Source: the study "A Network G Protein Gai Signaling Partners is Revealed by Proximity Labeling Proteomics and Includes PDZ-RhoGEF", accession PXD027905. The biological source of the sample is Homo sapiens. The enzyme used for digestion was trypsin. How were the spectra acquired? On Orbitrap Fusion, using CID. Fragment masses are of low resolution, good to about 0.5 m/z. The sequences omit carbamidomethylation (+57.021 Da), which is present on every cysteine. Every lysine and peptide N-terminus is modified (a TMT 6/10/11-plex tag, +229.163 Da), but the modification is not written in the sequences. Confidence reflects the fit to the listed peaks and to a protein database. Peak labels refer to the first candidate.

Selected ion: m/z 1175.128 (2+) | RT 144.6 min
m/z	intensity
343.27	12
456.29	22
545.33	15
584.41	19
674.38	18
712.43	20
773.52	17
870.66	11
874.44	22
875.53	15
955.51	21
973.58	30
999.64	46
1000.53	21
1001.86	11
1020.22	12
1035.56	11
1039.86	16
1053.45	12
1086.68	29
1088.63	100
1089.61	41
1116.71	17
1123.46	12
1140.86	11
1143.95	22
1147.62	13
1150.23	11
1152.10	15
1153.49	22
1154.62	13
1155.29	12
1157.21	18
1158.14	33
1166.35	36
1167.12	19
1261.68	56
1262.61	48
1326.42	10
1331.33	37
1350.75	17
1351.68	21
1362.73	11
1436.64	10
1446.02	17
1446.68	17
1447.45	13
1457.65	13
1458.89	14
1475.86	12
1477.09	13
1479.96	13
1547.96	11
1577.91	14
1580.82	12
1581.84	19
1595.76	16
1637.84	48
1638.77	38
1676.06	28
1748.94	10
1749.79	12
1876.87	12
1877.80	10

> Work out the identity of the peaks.
343.27 [b1+]; 456.29 [b2+ or y4-H2O+]; 584.41 [b3+]; 674.38 [y6+]; 712.43 [b4+]; 870.66 [b6+]; 874.44 [y8+]; 875.53 [y8+ isotope]; 999.64 [b7+]; 1000.53 [b7+ isotope]; 1088.63 [y10+]; 1089.61 [y10+ isotope]; 1166.35 [p-H2O++]; 1261.68 [b9+]; 1262.61 [b9+ isotope]; 1350.75 [y12+]; 1362.73 [b10+]; 1475.86 [b11+]; 1580.82 [y14+]; 1637.84 [y15+]; 1638.77 [y15+ isotope]; 1748.94 [a14+ or y16-NH3+]; 1876.87 [y17-NH3+]; 1877.80 [y17-NH3+ isotope]

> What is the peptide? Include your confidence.
ILQQGTEFDTLAETVLADR (0.99)

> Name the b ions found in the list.
b1, b3, b4, b6, b7, b9, b10 and b11.